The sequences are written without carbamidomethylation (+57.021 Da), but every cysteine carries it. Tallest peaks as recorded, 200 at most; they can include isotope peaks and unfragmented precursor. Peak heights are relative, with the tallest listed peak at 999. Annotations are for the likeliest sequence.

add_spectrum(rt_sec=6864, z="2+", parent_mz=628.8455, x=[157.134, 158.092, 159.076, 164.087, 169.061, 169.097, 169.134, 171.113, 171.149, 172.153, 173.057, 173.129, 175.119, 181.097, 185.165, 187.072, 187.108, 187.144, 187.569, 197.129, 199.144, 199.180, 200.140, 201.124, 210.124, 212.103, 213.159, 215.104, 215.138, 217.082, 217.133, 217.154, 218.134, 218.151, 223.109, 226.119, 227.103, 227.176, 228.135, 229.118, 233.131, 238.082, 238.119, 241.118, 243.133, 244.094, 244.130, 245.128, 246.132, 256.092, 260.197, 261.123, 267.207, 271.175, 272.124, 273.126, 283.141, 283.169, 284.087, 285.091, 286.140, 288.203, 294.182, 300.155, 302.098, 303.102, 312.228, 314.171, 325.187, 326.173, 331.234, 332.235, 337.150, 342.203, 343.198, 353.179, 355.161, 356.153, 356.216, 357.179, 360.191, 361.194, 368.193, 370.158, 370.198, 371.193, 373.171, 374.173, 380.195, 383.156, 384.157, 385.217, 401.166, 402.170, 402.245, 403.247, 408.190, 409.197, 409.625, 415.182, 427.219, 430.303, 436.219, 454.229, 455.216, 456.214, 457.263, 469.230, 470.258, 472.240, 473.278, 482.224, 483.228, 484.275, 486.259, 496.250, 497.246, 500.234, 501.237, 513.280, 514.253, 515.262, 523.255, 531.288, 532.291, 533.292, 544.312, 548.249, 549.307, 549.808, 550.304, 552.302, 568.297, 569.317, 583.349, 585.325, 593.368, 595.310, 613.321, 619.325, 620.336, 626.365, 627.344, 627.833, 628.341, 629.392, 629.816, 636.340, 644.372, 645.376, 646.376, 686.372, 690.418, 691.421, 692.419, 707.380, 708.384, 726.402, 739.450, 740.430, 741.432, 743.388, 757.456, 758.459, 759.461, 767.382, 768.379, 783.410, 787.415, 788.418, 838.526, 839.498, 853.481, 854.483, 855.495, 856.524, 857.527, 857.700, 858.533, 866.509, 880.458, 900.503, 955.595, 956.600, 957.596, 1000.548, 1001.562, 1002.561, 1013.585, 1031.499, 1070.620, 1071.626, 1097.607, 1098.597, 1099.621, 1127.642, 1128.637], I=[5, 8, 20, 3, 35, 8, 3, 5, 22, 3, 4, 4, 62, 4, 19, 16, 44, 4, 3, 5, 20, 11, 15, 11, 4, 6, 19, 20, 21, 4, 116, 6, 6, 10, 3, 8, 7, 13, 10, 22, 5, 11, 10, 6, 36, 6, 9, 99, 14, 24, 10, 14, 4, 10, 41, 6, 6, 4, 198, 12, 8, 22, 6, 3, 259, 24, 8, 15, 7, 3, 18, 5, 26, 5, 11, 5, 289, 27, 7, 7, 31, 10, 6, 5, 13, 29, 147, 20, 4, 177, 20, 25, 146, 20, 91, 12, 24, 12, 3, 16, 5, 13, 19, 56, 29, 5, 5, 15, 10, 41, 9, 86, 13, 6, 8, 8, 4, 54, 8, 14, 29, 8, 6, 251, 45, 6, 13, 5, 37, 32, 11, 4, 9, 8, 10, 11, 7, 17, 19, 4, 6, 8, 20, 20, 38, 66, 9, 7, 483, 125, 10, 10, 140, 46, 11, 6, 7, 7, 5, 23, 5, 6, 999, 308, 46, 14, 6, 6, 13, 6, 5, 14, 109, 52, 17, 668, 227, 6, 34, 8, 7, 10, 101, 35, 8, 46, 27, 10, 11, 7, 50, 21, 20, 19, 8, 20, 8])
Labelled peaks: 175.119 y1 +R, 288.203 y2 +L, 402.245 y3 +N, 531.288 y4 +E, 644.372 y5 +L, 757.456 y6 +L, 856.524 y7 +V, 955.595 y8 +V, 1070.620 y9 +D, 1127.642 y10 +G, 187.072 b2 +EG, 302.098 b3 +D, 401.166 b4 +V, 500.234 b5 +V, 613.321 b6 +L, 726.402 b7 +L, 158.092 y1-NH3, 271.175 y2-NH3, 385.217 y3-NH3, 513.280 y4-H2O, 626.365 y5-H2O, 739.450 y6-H2O, 740.430 y6-NH3, 839.498 y7-NH3, 169.061 b2-H2O, 284.087 b3-H2O, 383.156 b4-H2O, 482.224 b5-H2O, 595.310 b6-H2O, 159.076 a2, 373.171 a4, 472.240 a5, 585.325 a6, 620.336 p-NH3++, 171.149 internal VV-CO, 173.057 internal GD, 185.165 internal VL-CO, 187.108 internal DV-CO, 199.144 internal VV, 199.180 internal LL-CO, 200.140 internal NL-CO, 213.159 internal VL, 215.104 internal DV, 215.138 internal LE-CO, 227.176 internal LL, 228.135 internal NL, 243.133 internal LE, 244.094 internal EN, 272.124 internal GDV, 312.228 internal VVL, 314.171 internal DVV, 356.216 internal LLE, 357.179 internal LEN, 371.193 internal GDVV, 470.258 internal LLEN, 172.153 internal VV-CO M+1, 273.126 internal GDV M+1, 285.091 b3-H2O M+1, 303.102 b3 M+1, 374.173 a4 M+1, 384.157 b4-H2O M+1, 402.170 b4 M+1, 403.247 y3 M+1, 483.228 b5-H2O M+1, 501.237 b5 M+1, 532.291 y4 M+1, 533.292 y4 M+2, 645.376 y5 M+1, 646.376 y5 M+2, 741.432 y6-NH3 M+1, 758.459 y6 M+1, 759.461 y6 M+2, 857.527 y7 M+1, 858.533 y7 M+2, 956.600 y8 M+1, 957.596 y8 M+2, 1071.626 y9 M+1, 1128.637 y10 M+1
Likeliest peptide: EGDVVLLENLR (0.99)
Modified residues: none; Formula: C54H93N15O19; Calculated mass: 1255.6772 Da; Mass error: -0.6 ppm; Matched intensity: 72%; Cleavages seen: 10 of 10; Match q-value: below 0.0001; Protein's organism: Aquifex aeolicus; Neutral mass: 1255.676 Da

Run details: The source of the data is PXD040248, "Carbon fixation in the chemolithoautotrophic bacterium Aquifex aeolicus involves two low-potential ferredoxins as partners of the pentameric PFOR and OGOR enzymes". Organism: Aquifex aeolicus. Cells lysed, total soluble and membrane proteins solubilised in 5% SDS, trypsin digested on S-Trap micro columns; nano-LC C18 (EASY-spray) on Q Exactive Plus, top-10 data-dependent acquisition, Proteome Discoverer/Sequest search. Proteolysis was carried out with trypsin. For these spectra the fragmentation method was HCD.